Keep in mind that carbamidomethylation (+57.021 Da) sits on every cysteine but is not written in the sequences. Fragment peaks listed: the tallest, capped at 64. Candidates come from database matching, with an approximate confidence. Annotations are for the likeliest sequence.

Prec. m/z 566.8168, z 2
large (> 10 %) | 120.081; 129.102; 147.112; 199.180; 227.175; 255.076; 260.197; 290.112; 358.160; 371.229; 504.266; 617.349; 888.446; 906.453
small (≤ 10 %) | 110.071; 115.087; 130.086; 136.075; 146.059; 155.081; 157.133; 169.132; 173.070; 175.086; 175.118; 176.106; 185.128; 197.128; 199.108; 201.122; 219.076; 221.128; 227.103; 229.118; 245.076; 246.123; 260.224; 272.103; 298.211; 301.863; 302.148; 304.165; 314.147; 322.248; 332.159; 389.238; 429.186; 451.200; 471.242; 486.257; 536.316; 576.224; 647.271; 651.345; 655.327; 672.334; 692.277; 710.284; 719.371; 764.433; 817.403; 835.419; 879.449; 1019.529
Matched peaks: 147.112: y1 +K; 260.197: y2 +L; 389.238: y3 +E; 504.266: y4 +D; 617.349: y5 +L; 835.419: y6 +W(diox); 906.453: y7 +A; 1019.529: y8 +L; 227.175: b2 +LL; 298.211: b3 +A; 129.102: y1-H2O; 130.086: y1-NH3; 371.229: y3-H2O; 486.257: y4-H2O; 817.403: y6-H2O; 888.446: y7-H2O; 199.180: a2; 157.133: internal-LA-CO; 185.128: internal-LA; 201.122: internal-LD-CO; 229.118: internal-LD; 245.076: internal-DE; 290.112: internal-AW(diox); 304.165: internal-W(diox)L-CO; 332.159: internal-W(diox)L; 358.160: internal-LDE; 471.242: internal-LDEL; 576.224: internal-W(diox)LDE
Candidate peptides:
  LLAW(diox)LDELK | fairly high, 90%
Calculated mass: 1131.6176 Da
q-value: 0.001
Order not shown by the fragments: none

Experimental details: Peptides were produced with trypsin as the protease. Which instrument and fragmentation? Q Exactive and HCD.